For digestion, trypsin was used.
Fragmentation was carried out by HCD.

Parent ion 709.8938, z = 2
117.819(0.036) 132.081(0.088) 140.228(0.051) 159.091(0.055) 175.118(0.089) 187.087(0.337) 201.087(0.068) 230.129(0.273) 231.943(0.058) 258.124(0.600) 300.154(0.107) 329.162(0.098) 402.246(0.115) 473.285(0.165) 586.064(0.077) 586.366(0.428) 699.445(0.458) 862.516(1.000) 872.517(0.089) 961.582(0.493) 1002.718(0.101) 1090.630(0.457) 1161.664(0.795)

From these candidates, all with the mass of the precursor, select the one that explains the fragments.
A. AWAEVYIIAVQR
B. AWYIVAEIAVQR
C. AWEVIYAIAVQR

(A)

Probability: 0.99
Interpreted peaks: 175.118 = y1, 402.246 = y3, 473.285 = y4, 586.366 = y5, 699.445 = y6, 862.516 = y7, 961.582 = y8, 1090.630 = y9, 1161.664 = y10, 258.124 = b2, 329.162 = b3, 230.129 = a2, 201.087 = AE internal, 300.154 = AEV internal, 159.091 = immonium W